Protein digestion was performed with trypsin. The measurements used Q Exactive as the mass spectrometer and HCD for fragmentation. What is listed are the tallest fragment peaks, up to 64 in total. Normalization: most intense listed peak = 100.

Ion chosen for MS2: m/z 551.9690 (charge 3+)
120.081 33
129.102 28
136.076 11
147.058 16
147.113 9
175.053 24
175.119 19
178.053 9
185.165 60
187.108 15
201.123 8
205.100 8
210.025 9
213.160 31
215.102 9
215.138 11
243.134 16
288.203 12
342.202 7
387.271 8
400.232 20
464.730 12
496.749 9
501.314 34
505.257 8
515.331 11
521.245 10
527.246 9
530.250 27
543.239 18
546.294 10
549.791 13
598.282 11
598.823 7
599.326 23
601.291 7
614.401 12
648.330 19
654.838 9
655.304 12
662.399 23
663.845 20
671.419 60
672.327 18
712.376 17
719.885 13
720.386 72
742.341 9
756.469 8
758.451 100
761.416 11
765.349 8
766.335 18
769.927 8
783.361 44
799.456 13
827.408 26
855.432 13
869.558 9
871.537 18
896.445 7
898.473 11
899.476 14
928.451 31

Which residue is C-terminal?
Arginine, i.e. R.

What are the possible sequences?
(-17.03)-QATKDAGQISGLNVLR
Match probability: 99%

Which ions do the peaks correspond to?
175.119: y(1), 288.203: y(2), 387.271: y(3), 501.314: y(4), 527.246: b(5), 546.294: parent-NH3+++, 598.282: b(6), 614.401: y(5), 655.304: b(7), 671.419: y(6), 758.451: y(7), 765.349: b(8)-H2O, 766.335: b(8)-NH3, 783.361: b(8), 871.537: y(8), 896.445: b(9)

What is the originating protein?
Stress-70 protein, mitochondrial (HSPA9, P38646), residues 203 to 218.

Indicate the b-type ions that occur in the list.
b5, b6, b7, b8 and b9.